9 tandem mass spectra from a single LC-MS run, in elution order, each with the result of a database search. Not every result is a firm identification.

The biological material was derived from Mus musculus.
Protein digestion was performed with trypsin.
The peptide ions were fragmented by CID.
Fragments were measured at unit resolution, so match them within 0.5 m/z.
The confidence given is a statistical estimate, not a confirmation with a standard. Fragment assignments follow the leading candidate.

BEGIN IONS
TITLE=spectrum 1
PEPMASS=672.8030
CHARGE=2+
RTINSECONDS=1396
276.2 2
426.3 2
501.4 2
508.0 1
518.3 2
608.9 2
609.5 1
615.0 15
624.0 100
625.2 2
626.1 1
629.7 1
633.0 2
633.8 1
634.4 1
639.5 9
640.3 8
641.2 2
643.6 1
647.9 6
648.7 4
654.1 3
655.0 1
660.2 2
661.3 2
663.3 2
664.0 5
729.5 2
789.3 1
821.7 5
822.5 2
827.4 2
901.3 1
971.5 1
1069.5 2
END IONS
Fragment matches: 624.0 [prec-H3PO4++]; 664.0 [prec-H2O++]; 518.3 [y4]; 729.5 [b7-H3PO4]; 426.3 [b4-H3PO4]; 971.5 [b9-H3PO4]
Potential peptides:
1. RLSS(+79.97)TSDIEEK 40%
2. RLS(+79.97)STSDIEEK 30%
3. RLSST(+79.97)SDIEEK 15%
4. RLSSTS(+79.97)DIEEK 10%
Measured neutral mass: 1343.591 Da

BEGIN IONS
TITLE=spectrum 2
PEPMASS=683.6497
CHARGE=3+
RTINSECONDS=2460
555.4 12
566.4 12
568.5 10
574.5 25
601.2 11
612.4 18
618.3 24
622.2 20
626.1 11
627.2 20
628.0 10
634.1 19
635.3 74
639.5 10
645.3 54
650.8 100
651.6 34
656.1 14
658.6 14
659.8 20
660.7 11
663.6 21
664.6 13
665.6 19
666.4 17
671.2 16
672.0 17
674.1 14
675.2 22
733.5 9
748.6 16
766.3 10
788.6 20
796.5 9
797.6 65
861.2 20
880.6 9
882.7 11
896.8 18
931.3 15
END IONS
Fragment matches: 650.8 [prec-H3PO4+++]; 635.3 [y14-H3PO4++]; 797.6 [y16++]; 627.2 [y12++]; 656.1 [y13++]; 566.4 [y5]; 796.5 [b8]
Potential peptides:
1. ETPQPEGGPPSPAGT(+79.97)PPQPK 55%
2. ETPQPEGGPPS(+79.97)PAGTPPQPK 30%
Measured neutral mass: 2047.927 Da

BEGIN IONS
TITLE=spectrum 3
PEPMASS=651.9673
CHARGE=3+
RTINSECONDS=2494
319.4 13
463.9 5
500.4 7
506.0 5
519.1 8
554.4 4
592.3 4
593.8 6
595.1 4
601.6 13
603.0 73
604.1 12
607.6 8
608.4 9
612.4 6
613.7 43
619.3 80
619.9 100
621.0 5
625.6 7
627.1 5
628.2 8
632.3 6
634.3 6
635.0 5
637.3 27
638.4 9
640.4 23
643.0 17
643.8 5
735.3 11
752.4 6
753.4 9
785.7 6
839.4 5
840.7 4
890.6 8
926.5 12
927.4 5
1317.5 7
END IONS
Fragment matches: 619.3 [prec-H3PO4+++]; 637.3 [y5]; 643.0 [y11-H2O++]; 319.4 [y5++]; 601.6 [y10++ or b10++]; 926.5 [y8]; 735.3 [b6-H2O or y6-NH3]; 638.4 [y5 isotope]; 753.4 [b6]; 890.6 [b15++ or y15-H2O++]; 1317.5 [b11]; 634.3 [b5-H2O]; 752.4 [y6]; 927.4 [y8 isotope]; 839.4 [y7]; 463.9 [y8++]; 592.3 [y10-H2O++]; 554.4 [b5-H3PO4]
Potential peptides:
1. RQS(+79.97)SLTFQSSDPEHVR 45%
2. RQSS(+79.97)LTFQSSDPEHVR 35%
3. RQSSLT(+79.97)FQSSDPEHVR 15%
Measured neutral mass: 1952.880 Da

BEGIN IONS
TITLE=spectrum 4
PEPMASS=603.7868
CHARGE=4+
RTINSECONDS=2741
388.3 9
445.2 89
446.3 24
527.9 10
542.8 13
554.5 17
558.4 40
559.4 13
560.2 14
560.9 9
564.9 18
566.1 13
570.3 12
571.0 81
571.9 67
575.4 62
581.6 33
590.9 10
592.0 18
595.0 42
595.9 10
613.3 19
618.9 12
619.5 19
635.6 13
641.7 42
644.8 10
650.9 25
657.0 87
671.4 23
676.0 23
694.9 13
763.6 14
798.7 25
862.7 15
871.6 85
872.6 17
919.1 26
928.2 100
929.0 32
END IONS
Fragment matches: 928.2 [b17++]; 445.2 [y5]; 657.0 [b18+++]; 871.6 [b16++]; 558.4 [y6]; 581.6 [b16+++]; 919.1 [b17-H2O++]; 446.3 [y5 isotope]; 671.4 [y7]; 676.0 [b19+++]; 613.3 [b11++]; 763.6 [b14++]; 694.9 [b20+++]; 559.4 [y6 isotope]; 388.3 [y4]
Potential peptides:
1. S(+79.97)KESLQEAGKSDANTDLIGGSPK 40%
2. SKES(+79.97)LQEAGKSDANTDLIGGSPK 25%
3. SKESLQEAGKS(+79.97)DANTDLIGGSPK 20%
Measured neutral mass: 2411.118 Da

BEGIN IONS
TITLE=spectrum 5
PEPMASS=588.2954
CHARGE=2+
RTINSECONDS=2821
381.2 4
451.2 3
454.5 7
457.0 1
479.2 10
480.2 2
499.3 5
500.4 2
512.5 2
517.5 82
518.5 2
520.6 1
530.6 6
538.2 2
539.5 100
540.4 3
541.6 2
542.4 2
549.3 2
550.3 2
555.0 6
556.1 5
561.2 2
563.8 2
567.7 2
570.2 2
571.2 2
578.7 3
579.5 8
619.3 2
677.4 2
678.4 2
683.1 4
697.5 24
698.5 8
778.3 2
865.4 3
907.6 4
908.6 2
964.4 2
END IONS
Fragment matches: 539.5 [prec-H3PO4++]; 697.5 [y6]; 479.2 [b4]; 698.5 [y6 isotope]; 454.5 [y8++]; 499.3 [y4]; 907.6 [y8]; 381.2 [b4-H3PO4]; 451.2 [a4]; 480.2 [b4 isotope]; 500.4 [y4 isotope]; 908.6 [y8 isotope]
Potential peptides:
1. TS(+79.97)PLPTPVQR 85%
2. T(+79.97)SPLPTPVQR 5%
Calculated mass: 1174.5747 Da
Error: +1.3 ppm
Measured neutral mass: 1174.576 Da
Order taken from the database: T1-S2, P3-L4, P5-T6, P7-R10

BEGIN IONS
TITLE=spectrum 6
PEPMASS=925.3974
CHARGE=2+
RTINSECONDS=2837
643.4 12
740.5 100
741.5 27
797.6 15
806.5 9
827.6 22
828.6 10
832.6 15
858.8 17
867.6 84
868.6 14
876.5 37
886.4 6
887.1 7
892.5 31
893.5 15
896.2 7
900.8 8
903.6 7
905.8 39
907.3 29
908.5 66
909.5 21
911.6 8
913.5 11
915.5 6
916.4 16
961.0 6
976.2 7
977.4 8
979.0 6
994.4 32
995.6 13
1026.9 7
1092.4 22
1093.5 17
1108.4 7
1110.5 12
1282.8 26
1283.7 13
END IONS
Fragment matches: 740.5 [y7]; 876.5 [prec-H3PO4++]; 741.5 [y7 isotope]; 1282.8 [y12]; 827.6 [y8]; 916.4 [prec-H2O++]; 797.6 [y15++]; 1283.7 [y12 isotope]; 1110.5 [b12]; 643.4 [y6]; 828.6 [y8 isotope]; 911.6 [y9-NH3]
Potential peptides:
1. GGAAGSS(+79.97)PEQTSPPGGAWR 55%
2. GGAAGS(+79.97)SPEQTSPPGGAWR 30%
Measured neutral mass: 1848.780 Da

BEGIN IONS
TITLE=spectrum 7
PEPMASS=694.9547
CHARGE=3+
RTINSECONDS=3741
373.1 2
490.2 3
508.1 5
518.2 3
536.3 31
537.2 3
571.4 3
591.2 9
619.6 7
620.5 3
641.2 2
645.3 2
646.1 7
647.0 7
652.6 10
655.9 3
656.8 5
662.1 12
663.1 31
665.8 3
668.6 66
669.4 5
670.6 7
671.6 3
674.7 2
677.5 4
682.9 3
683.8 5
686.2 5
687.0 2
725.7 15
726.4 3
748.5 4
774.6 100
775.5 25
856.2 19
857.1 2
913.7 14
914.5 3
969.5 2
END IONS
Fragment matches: 774.6 [y13++]; 668.6 [y11++]; 536.3 [b5]; 856.2 [y14++]; 725.7 [y12++]; 913.7 [y15++]; 652.6 [y16+++]; 748.5 [b7]; 571.4 [y9++]; 518.2 [b5-H2O]; 537.2 [b5 isotope]; 373.1 [b4]; 645.3 [b12++]
Potential peptides:
1. GAEDYPDPPLPHSY(+79.97)SSDR 45%
2. GAEDYPDPPLPHSYS(+79.97)SDR 15%
3. GAEDYPDPPLPHSYSS(+79.97)DR 15%
4. GAEDYPDPPLPHS(+79.97)YSSDR 10%
Measured neutral mass: 2081.842 Da

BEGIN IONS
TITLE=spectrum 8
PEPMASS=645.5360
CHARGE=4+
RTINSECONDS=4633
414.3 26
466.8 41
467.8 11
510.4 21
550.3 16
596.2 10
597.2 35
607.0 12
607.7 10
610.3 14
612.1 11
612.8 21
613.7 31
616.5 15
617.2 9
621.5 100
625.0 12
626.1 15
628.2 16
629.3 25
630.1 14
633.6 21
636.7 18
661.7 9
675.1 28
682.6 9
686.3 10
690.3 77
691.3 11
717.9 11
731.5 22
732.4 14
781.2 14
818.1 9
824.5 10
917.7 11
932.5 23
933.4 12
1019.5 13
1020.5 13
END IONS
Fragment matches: 621.5 [prec-H3PO4++++]; 690.3 [y17+++]; 466.8 [y7++]; 675.1 [b11++]; 414.3 [b4-H3PO4]; 932.5 [y7]; 731.5 [b12++]; 510.4 [y8++]; 626.1 [b11-H3PO4++]; 616.5 [y10++]; 781.2 [b13++]; 1019.5 [y8]; 933.4 [y7 isotope]; 917.7 [y15++]; 682.6 [b12-H3PO4++]
Potential peptides:
1. RSTS(+79.97)PHDVDLC(+57.02)LVSPC(+57.02)EFSHR 65%
2. RS(+79.97)TSPHDVDLC(+57.02)LVSPC(+57.02)EFSHR 15%
3. RST(+79.97)SPHDVDLC(+57.02)LVSPC(+57.02)EFSHR 10%
Measured neutral mass: 2578.115 Da

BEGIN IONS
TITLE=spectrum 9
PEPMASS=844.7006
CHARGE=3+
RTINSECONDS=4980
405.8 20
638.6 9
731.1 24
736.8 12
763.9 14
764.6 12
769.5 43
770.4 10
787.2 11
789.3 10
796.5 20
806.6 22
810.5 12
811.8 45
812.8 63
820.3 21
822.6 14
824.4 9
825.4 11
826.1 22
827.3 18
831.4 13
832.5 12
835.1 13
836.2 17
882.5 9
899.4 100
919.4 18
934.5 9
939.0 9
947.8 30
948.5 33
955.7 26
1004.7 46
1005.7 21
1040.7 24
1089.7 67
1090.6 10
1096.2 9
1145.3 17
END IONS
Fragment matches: 1089.7 [y18++]; 1004.7 [y16++]; 811.8 [prec-H3PO4+++]; 769.5 [y19+++ or y12-H2O++]; 947.8 [y15++]; 1040.7 [y18-H3PO4++]; 405.8 [y6++]; 919.4 [y14++]; 836.2 [y13++]; 810.5 [y6]; 638.6 [b6]; 939.0 [y15-H2O++]
Potential peptides:
1. LLQGLLGS(+79.97)DDEEQEDPKDYC(+57.02)K 85%
Calculated mass: 2531.0775 Da
Error: +1.0 ppm
Measured neutral mass: 2531.080 Da
Order taken from the database: L1-Q3, G4-L5, D9-D15, P16-K21